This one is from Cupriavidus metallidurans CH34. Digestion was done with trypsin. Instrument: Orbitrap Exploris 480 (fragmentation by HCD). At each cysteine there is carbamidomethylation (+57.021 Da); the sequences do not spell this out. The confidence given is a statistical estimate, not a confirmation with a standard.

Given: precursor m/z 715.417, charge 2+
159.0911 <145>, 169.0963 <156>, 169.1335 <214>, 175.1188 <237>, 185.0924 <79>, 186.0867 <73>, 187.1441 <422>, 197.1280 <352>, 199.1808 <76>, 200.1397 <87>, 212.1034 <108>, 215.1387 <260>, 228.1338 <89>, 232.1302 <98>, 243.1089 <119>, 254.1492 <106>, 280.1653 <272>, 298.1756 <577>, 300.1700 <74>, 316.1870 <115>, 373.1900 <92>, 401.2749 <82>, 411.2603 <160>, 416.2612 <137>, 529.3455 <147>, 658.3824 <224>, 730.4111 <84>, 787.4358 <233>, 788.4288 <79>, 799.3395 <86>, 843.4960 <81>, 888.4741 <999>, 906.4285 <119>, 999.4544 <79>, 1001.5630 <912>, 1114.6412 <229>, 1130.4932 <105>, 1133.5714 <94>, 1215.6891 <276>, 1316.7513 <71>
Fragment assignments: 175.1188 = y(1) +R, 416.2612 = y(4) +GAI, 529.3455 = y(5) +L, 658.3824 = y(6) +E, 787.4358 = y(7) +E, 888.4741 = y(8) +T, 1001.5630 = y(9) +I, 1114.6412 = y(10) +I, 1215.6891 = y(11) +T, 1316.7513 = y(12) +T, 215.1387 = b(2) +IT, 316.1870 = b(3) +T, 197.1280 = b(2)-H2O, 298.1756 = b(3)-H2O, 411.2603 = b(4)-H2O, 187.1441 = a(2)
Putative peptide: ITTIITEELGAIR
Match probability: 99%
Lower-ranked matches: none found
Chemical formula: C63H112N16O21; Share of listed intensity explained: 67%; Bonds covered: 10 of 12; Protein match: DNA gyrase subunit A (gyrA, Q1LQH7); Order not fixed by the main ion series: G10-I12